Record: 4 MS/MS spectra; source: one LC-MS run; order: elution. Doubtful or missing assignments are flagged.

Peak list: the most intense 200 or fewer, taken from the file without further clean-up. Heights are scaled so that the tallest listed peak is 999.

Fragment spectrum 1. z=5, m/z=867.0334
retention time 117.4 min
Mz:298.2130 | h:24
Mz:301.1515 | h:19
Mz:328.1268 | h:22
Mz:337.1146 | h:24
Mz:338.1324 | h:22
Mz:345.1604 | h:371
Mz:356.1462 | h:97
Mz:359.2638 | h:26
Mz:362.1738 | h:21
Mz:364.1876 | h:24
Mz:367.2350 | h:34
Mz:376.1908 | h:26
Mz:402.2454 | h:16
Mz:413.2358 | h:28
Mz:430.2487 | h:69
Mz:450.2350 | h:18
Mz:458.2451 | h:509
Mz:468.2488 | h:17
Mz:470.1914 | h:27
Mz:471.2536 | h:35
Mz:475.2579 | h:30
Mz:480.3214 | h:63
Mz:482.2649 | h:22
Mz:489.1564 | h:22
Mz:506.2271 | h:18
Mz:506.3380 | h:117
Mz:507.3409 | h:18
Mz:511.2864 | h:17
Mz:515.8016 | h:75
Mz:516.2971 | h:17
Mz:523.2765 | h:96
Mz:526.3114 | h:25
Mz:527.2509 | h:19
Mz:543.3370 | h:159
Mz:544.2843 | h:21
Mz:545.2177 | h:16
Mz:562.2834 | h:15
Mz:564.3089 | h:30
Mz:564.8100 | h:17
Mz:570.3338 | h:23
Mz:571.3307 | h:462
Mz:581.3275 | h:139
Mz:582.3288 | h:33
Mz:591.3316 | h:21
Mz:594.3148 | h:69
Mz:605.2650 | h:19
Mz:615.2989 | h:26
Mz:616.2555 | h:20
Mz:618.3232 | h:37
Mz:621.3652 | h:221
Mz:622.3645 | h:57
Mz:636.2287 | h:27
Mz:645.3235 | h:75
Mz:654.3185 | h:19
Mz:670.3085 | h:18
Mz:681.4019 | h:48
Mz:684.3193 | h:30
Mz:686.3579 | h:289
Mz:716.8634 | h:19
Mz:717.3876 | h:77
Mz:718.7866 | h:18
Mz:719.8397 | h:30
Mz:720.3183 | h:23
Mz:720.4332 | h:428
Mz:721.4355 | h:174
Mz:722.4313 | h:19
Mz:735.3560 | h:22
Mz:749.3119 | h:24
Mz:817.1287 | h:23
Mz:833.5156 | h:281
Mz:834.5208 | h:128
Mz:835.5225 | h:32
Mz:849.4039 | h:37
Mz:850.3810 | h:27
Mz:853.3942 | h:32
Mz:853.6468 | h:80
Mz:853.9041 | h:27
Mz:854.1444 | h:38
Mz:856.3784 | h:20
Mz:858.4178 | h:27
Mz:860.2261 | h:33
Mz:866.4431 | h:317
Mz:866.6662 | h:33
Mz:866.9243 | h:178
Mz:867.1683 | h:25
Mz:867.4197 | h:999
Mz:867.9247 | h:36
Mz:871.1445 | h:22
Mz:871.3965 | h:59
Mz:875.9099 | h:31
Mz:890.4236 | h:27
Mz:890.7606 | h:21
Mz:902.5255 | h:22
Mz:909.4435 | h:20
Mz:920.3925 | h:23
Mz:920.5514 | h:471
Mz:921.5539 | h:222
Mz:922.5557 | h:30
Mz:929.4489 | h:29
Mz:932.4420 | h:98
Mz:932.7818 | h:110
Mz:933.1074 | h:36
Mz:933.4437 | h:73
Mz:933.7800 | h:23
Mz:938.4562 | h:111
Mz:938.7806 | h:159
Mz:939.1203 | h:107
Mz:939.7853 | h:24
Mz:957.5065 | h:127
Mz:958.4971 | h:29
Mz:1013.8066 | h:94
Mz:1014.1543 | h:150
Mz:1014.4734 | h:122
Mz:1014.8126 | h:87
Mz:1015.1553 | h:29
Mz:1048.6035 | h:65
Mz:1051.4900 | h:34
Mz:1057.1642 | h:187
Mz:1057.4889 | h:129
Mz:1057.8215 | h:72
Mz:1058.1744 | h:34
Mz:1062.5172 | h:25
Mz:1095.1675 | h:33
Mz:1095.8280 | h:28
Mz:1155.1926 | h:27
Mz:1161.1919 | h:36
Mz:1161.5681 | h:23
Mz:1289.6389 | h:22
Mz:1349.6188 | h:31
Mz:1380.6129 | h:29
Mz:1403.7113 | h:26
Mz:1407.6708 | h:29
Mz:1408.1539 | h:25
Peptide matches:
1. KVQDFVTENVELC[Carbamidomethyl]QPDKIHIC[Carbamidomethyl]DGSPEENQSLVDFLVK selected as M+1 (favoured, 65%)
2. KVQDFVTEN[Deamidated]VELC[Carbamidomethyl]QPDKIHIC[Carbamidomethyl]DGSPEENQSLVDFLVK (outside chance, 10%)
3. KVQDFVTENVELC[Carbamidomethyl]QPDKIHIC[Carbamidomethyl]DGSPEEN[Deamidated]QSLVDFLVK (outside chance, 10%)
Either deamidation, or the instrument picked a heavier isotope.
From protein: phosphoenolpyruvate carboxykinase (GTP) (NEMVEDRAFT_v1g103590, A7S418); Location: 19-55
What each peak is for the leading candidate:
m/z 920.5514: y8+
m/z 720.4332: y6+
m/z 833.5156: y7+
m/z 921.5539: y8+ M+1
m/z 621.3652: y5+
m/z 721.4355: y6+ M+1
m/z 834.5208: y7+ M+1
m/z 506.3380: y4+
m/z 938.4562: b24+++
m/z 356.1462: int PEE
m/z 1013.8066: b26+++
m/z 717.3876: b6+
m/z 645.3235: b11++
m/z 515.8016: y9-H2O++
m/z 1048.6035: y9+
m/z 622.3645: y5+ M+1
m/z 618.3232: b5+
m/z 471.2536: b4+
m/z 835.5225: y7+ M+2
m/z 922.5557: y8+ M+2
m/z 475.2579: int LVDF
m/z 890.4236: b22+++
m/z 470.1914: int PEEN
m/z 359.2638: y3+
m/z 1403.7113: y12-NH3+
m/z 1289.6389: b11+
m/z 338.1324: int PEE-H2O
m/z 902.5255: y8-H2O+
m/z 890.7606: b22+++ M+1
m/z 362.1738: int DFV
m/z 909.4435: b23+++
m/z 301.1515: b5-NH3++
m/z 507.3409: y4+ M+1

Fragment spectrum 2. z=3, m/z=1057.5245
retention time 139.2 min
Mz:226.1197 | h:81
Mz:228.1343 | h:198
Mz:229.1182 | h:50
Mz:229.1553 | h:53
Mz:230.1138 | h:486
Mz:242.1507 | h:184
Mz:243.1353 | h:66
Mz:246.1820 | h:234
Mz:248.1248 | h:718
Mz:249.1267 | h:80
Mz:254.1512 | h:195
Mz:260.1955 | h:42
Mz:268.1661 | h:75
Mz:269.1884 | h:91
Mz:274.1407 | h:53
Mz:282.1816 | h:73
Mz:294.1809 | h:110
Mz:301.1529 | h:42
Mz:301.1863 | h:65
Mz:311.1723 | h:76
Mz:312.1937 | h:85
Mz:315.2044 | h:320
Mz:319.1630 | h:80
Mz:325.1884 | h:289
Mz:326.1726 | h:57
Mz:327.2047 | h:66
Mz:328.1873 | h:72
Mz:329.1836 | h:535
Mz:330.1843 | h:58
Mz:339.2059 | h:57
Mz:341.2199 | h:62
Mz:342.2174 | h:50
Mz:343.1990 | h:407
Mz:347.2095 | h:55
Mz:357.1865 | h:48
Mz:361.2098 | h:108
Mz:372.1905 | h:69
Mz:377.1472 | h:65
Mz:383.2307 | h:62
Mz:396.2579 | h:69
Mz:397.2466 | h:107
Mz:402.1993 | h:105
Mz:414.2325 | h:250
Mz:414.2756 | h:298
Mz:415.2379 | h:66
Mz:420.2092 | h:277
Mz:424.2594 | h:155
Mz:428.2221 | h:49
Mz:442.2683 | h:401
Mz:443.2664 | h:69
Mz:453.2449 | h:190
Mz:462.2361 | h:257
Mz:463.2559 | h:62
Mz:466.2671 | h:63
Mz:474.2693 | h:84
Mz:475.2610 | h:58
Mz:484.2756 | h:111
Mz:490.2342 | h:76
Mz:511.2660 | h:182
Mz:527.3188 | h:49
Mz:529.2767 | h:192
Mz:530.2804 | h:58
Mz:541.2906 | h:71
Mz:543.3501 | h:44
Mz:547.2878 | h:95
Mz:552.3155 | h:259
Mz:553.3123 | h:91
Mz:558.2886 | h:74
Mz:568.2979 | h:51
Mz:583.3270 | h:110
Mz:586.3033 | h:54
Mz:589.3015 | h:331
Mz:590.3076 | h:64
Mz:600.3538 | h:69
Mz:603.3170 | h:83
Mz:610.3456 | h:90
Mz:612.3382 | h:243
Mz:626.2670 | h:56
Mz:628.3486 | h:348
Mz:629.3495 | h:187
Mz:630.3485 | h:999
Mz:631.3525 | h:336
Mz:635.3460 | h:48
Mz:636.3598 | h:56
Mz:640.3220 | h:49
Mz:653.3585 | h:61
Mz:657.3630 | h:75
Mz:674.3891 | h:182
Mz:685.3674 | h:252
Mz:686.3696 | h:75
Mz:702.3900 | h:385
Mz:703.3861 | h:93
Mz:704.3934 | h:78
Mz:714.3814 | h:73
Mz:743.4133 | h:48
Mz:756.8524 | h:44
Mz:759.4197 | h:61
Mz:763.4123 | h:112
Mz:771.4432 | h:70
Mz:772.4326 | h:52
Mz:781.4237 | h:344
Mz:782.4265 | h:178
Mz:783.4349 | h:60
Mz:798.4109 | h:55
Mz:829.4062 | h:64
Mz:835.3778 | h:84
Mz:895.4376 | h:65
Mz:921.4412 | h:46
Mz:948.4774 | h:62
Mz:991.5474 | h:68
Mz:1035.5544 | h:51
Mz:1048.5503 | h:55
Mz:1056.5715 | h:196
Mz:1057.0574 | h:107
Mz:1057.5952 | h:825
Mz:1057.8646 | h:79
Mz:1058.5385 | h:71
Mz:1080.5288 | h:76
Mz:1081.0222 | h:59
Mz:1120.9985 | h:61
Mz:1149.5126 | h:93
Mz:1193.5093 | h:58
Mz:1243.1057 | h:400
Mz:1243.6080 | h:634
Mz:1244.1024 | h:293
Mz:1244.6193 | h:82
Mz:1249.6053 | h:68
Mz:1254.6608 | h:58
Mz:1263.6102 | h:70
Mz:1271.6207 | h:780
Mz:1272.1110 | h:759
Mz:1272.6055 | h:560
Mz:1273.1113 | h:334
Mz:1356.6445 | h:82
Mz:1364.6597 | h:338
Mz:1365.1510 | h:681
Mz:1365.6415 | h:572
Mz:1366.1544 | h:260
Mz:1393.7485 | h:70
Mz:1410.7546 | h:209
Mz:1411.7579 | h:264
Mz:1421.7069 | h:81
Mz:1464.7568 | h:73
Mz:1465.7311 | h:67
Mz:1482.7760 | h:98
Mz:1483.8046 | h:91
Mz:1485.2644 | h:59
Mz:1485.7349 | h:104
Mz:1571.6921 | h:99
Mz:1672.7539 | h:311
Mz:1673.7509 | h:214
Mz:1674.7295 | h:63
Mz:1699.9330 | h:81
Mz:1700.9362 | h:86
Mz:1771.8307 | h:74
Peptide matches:
1. VTAGLWGPLDQFLVTGHENGELC[Carbamidomethyl]QWDVK selected as M+1 (probable, 90%)
Modifications: carbamidomethylation on C23; Intensity explained: 39%; Cleavages seen: 13 of 27; From protein: Eukaryotic translation initiation factor 3 subunit I (v1g239264, A7RM20); Location: 145-172
What each peak is:
m/z 1271.6207: y22++
m/z 1365.1510: y23++ M+1
m/z 1243.6080: y21++ M+1
m/z 1365.6415: y23++ M+2
m/z 329.1836: b4+
m/z 230.1138: int TAG
m/z 343.1990: y3-H2O+
m/z 442.2683: b5+
m/z 1243.1057: y21++
m/z 628.3486: b6+
m/z 1364.6597: y23++
m/z 1672.7539: y14+
m/z 414.2756: a5+
m/z 1244.1024: y21++ M+2
m/z 1366.1544: y23++ M+3
m/z 685.3674: b7+
m/z 246.1820: y2+
m/z 1673.7509: y14+ M+1
m/z 254.1512: b3-H2O+
m/z 529.2767: y4-H2O+
m/z 629.3495: b6+ M+1
m/z 242.1507: int AGL
m/z 424.2594: b5-H2O+
m/z 361.2098: y3+
m/z 1571.6921: y13+
m/z 547.2878: y4+
m/z 610.3456: b6-H2O+
m/z 835.3778: y6+
m/z 1080.5288: y18++
m/z 311.1723: b4-H2O+
m/z 268.1661: int GPL
m/z 686.3696: b7+ M+1
m/z 1771.8307: y15+
m/z 714.3814: int PLDQFL
m/z 600.3538: a6+
m/z 301.1863: a4+
m/z 948.4774: y7+
m/z 1081.0222: y18++ M+1
m/z 530.2804: y4-H2O+ M+1
m/z 330.1843: b4+ M+1
m/z 326.1726: int PLD
m/z 229.1553: y2-NH3+

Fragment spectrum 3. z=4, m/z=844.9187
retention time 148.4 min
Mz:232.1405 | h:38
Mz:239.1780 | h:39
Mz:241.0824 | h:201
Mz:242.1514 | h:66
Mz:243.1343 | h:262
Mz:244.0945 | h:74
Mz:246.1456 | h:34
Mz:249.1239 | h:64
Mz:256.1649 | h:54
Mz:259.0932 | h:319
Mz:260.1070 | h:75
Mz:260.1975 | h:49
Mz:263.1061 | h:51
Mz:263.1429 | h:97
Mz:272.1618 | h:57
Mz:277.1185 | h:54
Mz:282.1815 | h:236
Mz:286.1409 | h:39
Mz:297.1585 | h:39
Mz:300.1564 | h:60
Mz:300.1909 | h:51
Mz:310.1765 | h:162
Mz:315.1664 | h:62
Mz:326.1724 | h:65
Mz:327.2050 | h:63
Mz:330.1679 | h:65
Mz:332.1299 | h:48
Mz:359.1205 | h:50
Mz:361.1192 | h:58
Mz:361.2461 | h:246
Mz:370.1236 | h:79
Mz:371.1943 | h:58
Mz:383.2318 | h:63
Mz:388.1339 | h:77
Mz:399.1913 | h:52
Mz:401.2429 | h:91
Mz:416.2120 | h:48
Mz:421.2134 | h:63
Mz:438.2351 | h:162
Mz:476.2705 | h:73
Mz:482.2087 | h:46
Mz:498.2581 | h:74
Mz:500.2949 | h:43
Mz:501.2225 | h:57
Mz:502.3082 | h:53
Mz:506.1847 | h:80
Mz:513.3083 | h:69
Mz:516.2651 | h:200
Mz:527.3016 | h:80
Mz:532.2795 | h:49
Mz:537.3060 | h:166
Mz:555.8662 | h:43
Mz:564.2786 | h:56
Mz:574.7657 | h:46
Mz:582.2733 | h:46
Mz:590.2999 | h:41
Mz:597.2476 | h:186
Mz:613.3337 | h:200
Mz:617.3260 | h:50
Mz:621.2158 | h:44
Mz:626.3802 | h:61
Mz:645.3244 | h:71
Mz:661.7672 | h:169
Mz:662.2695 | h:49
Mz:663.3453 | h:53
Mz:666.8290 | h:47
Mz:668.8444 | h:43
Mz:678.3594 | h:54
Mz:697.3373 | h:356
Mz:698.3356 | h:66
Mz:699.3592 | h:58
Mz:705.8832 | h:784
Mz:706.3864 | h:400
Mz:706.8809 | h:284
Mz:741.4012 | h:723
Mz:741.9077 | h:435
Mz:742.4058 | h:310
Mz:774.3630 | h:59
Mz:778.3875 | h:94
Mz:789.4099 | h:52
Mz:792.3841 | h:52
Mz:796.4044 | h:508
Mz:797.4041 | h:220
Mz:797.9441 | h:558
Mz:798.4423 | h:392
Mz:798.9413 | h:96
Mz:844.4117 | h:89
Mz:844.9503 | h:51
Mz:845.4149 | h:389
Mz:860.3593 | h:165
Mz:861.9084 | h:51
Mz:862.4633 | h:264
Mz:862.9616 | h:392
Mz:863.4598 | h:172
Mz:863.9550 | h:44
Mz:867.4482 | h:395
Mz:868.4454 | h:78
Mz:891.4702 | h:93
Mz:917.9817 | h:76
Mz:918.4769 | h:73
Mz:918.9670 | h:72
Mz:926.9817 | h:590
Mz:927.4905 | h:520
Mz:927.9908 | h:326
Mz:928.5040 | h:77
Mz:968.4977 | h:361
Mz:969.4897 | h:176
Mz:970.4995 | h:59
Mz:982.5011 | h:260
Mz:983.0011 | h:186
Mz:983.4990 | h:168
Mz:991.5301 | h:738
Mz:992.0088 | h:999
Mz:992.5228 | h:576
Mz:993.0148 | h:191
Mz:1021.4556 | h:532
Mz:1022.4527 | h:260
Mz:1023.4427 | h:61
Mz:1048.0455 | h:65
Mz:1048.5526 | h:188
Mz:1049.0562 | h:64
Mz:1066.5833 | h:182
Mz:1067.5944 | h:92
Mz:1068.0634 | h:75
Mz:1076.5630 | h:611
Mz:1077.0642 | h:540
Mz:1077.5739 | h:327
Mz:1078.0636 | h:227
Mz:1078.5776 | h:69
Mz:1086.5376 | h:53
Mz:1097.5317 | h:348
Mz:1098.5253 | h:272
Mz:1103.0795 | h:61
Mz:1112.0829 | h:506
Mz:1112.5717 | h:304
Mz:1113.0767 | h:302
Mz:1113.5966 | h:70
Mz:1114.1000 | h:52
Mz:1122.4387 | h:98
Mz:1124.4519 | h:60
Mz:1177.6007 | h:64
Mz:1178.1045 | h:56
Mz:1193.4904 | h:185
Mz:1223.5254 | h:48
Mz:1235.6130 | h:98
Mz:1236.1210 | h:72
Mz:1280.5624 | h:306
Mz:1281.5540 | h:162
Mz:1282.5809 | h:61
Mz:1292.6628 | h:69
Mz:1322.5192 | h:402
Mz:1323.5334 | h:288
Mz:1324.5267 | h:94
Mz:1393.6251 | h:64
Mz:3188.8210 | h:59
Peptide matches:
1. VSLTDFENDMAGIEEELAGMRPVSAVHDTLK selected as M+2 (secure, 99%)
Modifications: none; Intensity explained: 54%; Cleavages seen: 20 of 30; From protein: Uncharacterized protein (NEMVEDRAFT_v1g223229, A7T734); Location: 838-868
What each peak is:
m/z 705.8832: y13++
m/z 741.4012: y14++
m/z 1076.5630: y20++
m/z 926.9817: y17++
m/z 797.9441: y15++
m/z 1077.0642: y20++ M+1
m/z 1021.4556: b9+
m/z 927.4905: y17++ M+1
m/z 1112.0829: y21++
m/z 741.9077: y14++ M+1
m/z 706.3864: y13++ M+1
m/z 798.4423: y15++ M+1
m/z 862.9616: y16++ M+1
m/z 1077.5739: y20++ M+2
m/z 927.9908: y17++ M+2
m/z 259.0932: int EE
m/z 742.4058: y14++ M+2
m/z 1280.5624: b12+
m/z 862.4633: y16++
m/z 243.1343: int IE
m/z 982.5011: y18-H2O++
m/z 1022.4527: b9+ M+1
m/z 361.2461: y3+
m/z 282.1815: b3-H2O+
m/z 241.0824: int EE-H2O
m/z 516.2651: b5+
m/z 613.3337: y5+
m/z 1048.5526: y19++ M+1
m/z 983.0011: y18-H2O++ M+1
m/z 1066.5833: y10+
m/z 863.4598: y16++ M+2
m/z 983.4990: y18-H2O++ M+2
m/z 798.9413: y15++ M+2
m/z 1067.5944: y10+ M+1
m/z 401.2429: b4+
m/z 844.4117: prec++++
m/z 370.1236: int EEE-H2O
m/z 388.1339: int EEE
m/z 917.9817: y17-H2O++
m/z 260.1070: int MAG
m/z 1068.0634: y20-NH3++
m/z 244.0945: int EN
m/z 498.2581: b5-H2O+
m/z 476.2705: y4+
m/z 918.4769: y17-H2O++ M+1
m/z 645.3244: b6-H2O+
m/z 242.1514: int AGI
m/z 1048.0455: y19++
m/z 330.1679: int LTD
m/z 249.1239: int FE-CO
m/z 1177.6007: y22++
m/z 1393.6251: b13+
m/z 1049.0562: y19++ M+2
m/z 383.2318: b4-H2O+
m/z 1103.0795: y21-H2O++
m/z 300.1564: int GIE
m/z 774.3630: b7-H2O+
m/z 371.1943: int AGIE
m/z 361.1192: int NDM
m/z 501.2225: int IEEE
m/z 1178.1045: y22++ M+1
m/z 277.1185: int FE
m/z 663.3453: b6+
m/z 792.3841: b7+
m/z 300.1909: b3+
m/z 263.1061: int DF
m/z 359.1205: int END
m/z 260.1975: y2+
m/z 1223.5254: b11+
m/z 416.2120: int AGMR
m/z 863.9550: y16++ M+3

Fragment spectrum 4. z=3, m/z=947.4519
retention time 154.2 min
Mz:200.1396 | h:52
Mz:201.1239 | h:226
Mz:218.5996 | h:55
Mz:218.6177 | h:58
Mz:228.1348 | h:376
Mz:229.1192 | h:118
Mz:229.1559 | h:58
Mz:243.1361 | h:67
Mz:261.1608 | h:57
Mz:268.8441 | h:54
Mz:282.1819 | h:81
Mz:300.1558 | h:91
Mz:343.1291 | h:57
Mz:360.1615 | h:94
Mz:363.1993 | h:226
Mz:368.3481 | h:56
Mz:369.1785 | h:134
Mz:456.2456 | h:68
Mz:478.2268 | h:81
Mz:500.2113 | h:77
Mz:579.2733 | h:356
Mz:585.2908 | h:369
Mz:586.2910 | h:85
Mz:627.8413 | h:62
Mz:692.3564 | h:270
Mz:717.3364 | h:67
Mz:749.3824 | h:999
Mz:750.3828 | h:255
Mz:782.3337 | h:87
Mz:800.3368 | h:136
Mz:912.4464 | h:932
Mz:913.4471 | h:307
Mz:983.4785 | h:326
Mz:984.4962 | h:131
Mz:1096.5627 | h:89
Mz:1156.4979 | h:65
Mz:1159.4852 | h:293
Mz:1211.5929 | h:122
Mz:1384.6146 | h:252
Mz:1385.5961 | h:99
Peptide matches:
1. LNLDEPTDEELDMLDLAYGLTDTSR selected as M+1 (secure, 99%)
Modifications: none; Intensity explained: 79%; Cleavages seen: 14 of 24; From protein: 2Fe-2S ferredoxin-type domain-containing protein (NEMVEDRAFT_v1g102219, A7S2M1); Location: 59-83
What each peak is:
m/z 749.3824: y7+
m/z 912.4464: y8+
m/z 228.1348: b2+
m/z 585.2908: b5+
m/z 579.2733: y5+
m/z 983.4785: y9+
m/z 913.4471: y8+ M+1
m/z 692.3564: y6+
m/z 750.3828: y7+ M+1
m/z 1384.6146: b12+
m/z 201.1239: int LD-CO
m/z 363.1993: y3+
m/z 1211.5929: y11+
m/z 229.1192: int LD
m/z 360.1615: int LDM
m/z 300.1558: int DLA
m/z 1096.5627: y10+
m/z 586.2910: b5+ M+1
m/z 478.2268: y4+
m/z 456.2456: b4+
m/z 243.1361: int EL
m/z 1156.4979: b10+
m/z 200.1396: a2+

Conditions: Source species: Nematostella vectensis. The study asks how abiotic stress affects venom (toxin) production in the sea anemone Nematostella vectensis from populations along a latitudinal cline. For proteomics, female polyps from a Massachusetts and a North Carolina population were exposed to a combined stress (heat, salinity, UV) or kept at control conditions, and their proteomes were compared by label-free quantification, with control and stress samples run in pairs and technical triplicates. Three female polyps per tube frozen in liquid nitrogen, lysed in 8 M urea/400 mM ammonium bicarbonate, centrifuged, BCA assay; 10 µg protein analysed by LC-MS/MS on Q Exactive Plus, label-free quantification, technical triplicates. The sample: material: whole polyps (3 females pooled); strain: North Carolina population; treatment: control (20 °C, normal conditions). Proteins were digested with trypsin. Fragment ions were generated by HCD.